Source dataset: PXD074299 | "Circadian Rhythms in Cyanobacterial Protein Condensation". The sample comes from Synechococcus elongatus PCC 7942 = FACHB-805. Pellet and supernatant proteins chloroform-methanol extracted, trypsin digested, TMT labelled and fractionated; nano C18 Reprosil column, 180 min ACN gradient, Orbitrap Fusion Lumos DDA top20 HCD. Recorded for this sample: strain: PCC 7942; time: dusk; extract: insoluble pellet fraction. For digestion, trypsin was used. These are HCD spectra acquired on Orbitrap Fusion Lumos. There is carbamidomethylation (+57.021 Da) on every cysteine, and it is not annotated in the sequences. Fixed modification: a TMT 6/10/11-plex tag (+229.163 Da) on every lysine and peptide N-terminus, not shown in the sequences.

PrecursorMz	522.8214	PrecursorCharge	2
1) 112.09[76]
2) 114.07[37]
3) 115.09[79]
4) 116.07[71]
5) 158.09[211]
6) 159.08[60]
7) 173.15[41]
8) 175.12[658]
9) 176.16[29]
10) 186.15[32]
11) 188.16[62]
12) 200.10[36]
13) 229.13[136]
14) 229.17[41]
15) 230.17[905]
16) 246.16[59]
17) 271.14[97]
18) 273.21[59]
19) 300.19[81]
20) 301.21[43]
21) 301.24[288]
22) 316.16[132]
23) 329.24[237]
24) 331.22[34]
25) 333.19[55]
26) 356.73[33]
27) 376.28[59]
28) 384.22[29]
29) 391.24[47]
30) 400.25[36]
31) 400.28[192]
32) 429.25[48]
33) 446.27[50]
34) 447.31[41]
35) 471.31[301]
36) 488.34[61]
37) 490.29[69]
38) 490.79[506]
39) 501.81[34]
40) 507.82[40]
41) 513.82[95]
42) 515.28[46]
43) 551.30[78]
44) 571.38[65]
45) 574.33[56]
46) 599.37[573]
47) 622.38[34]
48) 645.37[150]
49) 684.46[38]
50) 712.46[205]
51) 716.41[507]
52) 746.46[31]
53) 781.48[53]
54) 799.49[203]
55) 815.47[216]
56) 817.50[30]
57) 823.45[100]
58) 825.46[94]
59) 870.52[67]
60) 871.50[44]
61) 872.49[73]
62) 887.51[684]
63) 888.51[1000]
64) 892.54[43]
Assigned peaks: y1 +R = 175.12 | y2 +A = 246.16 | y3 +S = 333.19 | y4 +L = 446.27 | y5 +Q = 574.33 | y6 +A = 645.37 | y7 +A = 716.41 | b1 +V = 329.24 | b2 +A = 400.28 | b3 +A = 471.31 | b4 +Q = 599.37 | b5 +L = 712.46 | b6 +S = 799.49 | y1-17 = 158.09 | y2-17 = 229.13 | y3-17 = 316.16 | y4-17 = 429.25 | b6-18 = 781.48 | a1 = 301.24 | a4 = 571.38 | a5 = 684.46 | prec-18^2 = 513.82 | internal-SA = 159.08 | internal-AQ = 200.10 | internal-AAQ = 271.14 | internal-AAQL = 384.22 | immonium R-17 = 112.09 | whole tag = 230.17
Best match: VAAQLSAR, confident
Modifications: only the fixed ones
Chemical formula: C42[13C]4H82N13[15N]O13
Theoretical neutral mass: 1043.6290 Da
Share of listed intensity explained: 58%
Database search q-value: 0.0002
Source protein: DUF3386 domain-containing protein (Synpcc7942_2583, Q31K06)
Protein positions: 2-9
Organism: Synechococcus elongatus
Neutral mass: 1043.628 Da
Stretches of unproven order: none